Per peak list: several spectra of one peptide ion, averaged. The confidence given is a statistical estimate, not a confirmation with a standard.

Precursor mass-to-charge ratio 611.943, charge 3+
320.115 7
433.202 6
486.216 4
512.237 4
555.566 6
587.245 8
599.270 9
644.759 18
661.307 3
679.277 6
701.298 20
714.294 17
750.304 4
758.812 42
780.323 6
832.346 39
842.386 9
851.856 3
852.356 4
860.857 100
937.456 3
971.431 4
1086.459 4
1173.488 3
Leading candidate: IGFDLDSDEKDSSYSR 0.99
Formula: C77H116N20O32 | Calculated mass: 1832.8065 Da | Matched intensity: 94% | Bonds covered: 12 of 15 | Residues the ladder does not order: S13-R16
Fragment assignments:
320.115 7 internal GFD
433.202 6 b4
486.216 4 y8²⁺
512.237 4 y4
555.566 6 ?
587.245 8 y10²⁺
599.270 9 y5
644.759 18 y11²⁺
661.307 3 b6
679.277 6 ?
701.298 20 y12²⁺
714.294 17 y6
750.304 4 y13-NH3²⁺
758.812 42 y13²⁺
780.323 6 ?
832.346 39 y14²⁺
842.386 9 y7
851.856 3 y15-H2O²⁺
852.356 4 y15-H2O²⁺ 13C
860.857 100 y15²⁺
937.456 3 ?
971.431 4 y8
1086.459 4 y9
1173.488 3 y10

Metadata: Biological source: Zea mays. Method used for fragmentation: CID.